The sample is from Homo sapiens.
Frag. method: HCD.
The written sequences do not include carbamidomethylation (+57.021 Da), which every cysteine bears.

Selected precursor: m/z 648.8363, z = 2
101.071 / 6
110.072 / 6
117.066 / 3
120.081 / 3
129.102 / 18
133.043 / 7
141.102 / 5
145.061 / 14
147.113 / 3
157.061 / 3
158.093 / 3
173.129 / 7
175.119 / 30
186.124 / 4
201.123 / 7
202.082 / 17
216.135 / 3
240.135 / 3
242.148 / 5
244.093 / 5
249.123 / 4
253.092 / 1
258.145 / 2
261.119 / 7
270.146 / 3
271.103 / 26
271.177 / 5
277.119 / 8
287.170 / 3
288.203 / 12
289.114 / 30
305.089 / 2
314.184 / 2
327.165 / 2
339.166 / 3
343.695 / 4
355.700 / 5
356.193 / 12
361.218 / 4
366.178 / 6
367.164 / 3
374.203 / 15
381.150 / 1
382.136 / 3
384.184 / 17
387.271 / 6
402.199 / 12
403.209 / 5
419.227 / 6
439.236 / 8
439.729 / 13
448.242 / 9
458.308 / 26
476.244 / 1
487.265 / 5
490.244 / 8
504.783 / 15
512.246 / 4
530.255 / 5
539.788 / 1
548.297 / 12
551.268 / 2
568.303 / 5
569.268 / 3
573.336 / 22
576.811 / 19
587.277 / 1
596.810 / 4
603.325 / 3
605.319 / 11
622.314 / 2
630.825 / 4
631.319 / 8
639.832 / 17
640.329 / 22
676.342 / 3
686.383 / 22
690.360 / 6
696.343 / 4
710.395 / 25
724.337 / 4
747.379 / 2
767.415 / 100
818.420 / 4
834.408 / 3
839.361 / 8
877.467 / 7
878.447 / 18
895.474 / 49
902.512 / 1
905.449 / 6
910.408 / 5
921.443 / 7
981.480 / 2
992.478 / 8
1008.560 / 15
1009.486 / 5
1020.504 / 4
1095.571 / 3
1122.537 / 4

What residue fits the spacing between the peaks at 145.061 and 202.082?
The spacing of 57.021 matches glycine (G), whose residue mass is 57.021.

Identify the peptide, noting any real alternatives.
SGGSLQGHDAVLR
Match probability: 0.99
Next best: none in contention

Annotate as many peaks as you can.
101.071 immonium Q, 110.072 immonium H, 117.066 a2, 145.061 b2, 158.093 y1-NH3, 173.129 int. SL-CO, 175.119 y1, 201.123 int. SL, 202.082 b3, 240.135 int. GSL-H2O, 242.148 int. LQ, 253.092 int. HD, 258.145 int. GSL, 261.119 a4, 271.103 b4-H2O, 271.177 y2-NH3, 288.203 y2, 289.114 b4, 355.700 y6^2, 374.203 a5, 381.150 int. GHDA, 384.184 b5-H2O, 387.271 y3, 402.199 b5, 439.236 y8-H2O^2, 439.729 y8-NH3^2, 448.242 y8^2, 458.308 y4, 504.783 y9^2, 512.246 b6-H2O, 530.255 b6, 539.788 y10-NH3^2, 548.297 y10^2, 569.268 b7-H2O, 573.336 y5, 576.811 y11^2, 587.277 b7, 596.810 y12-NH3^2, 605.319 y12^2, 639.832 prec-H2O^2, 640.329 prec-NH3^2, 696.343 a8, 710.395 y6, 724.337 b8, 767.415 y7, 839.361 b9, 877.467 y8-H2O, 878.447 y8-NH3, 895.474 y8, 910.408 b10, 1008.560 y9

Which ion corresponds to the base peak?
m/z 767.415 is y7: the last 7 residues (GHDAVLR), charge 1+.

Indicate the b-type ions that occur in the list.
b2, b3, b4, b5, b6, b7, b8, b9 and b10.